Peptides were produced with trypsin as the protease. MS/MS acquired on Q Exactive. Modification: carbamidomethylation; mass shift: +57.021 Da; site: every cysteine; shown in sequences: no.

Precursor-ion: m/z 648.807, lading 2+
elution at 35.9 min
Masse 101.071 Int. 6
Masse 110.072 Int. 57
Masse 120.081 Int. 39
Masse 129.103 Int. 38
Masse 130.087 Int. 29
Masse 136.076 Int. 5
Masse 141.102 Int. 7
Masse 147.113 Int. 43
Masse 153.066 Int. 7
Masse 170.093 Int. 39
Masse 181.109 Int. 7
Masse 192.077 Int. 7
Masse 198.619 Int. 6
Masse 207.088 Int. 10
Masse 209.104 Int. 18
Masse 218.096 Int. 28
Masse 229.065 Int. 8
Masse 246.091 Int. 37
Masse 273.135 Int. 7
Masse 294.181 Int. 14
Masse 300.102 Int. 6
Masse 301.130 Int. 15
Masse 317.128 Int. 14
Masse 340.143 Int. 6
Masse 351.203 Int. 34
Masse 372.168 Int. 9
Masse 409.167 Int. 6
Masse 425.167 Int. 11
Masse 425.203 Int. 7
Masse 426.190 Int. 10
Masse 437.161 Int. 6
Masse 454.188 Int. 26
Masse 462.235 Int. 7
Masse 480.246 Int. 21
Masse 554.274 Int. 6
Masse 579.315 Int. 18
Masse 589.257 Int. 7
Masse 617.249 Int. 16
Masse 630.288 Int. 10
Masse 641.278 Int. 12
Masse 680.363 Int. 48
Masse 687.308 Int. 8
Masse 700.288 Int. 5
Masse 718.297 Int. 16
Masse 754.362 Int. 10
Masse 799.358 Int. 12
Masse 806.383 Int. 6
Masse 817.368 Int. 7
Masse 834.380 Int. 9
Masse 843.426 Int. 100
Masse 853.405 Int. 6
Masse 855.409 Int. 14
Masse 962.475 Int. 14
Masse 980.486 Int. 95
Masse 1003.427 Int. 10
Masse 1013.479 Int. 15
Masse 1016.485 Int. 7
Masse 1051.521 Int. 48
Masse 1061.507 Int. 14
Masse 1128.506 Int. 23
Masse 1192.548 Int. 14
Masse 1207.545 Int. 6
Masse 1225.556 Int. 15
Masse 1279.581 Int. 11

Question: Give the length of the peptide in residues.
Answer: The peptide has 11 residues.

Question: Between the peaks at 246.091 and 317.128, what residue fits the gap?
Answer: The two peaks differ by 71.037; this matches alanine (A), residue mass 71.037.

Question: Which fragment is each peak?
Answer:
110.072  imm(H)
120.081  imm(F)
129.103  y1-H2O
130.087  y1-NH3
136.076  imm(Y)
147.113  y1
181.109  internal AH-CO
209.104  internal AH
218.096  a2
229.065  b2-NH3
246.091  b2
273.135  internal HY-CO
294.181  y2
300.102  b3-NH3
301.130  internal HY
317.128  b3
340.143  internal MAH
351.203  y3
372.168  internal AHY
426.190  a4
437.161  b4-NH3
454.188  b4
462.235  y4-H2O
480.246  y4
579.315  y5
589.257  a5
617.249  b5
680.363  y6
700.288  b6-H2O
718.297  b6
799.358  b7-H2O
817.368  b7
843.426  y7
962.475  y8-H2O
980.486  y8
1003.427  b9
1051.521  y9

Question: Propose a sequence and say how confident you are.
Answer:
#1 NMAHYTVEGFK: 99%

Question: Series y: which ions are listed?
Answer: y1, y2, y3, y4, y5, y6, y7, y8 and y9.

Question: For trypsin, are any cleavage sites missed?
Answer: Count: 0.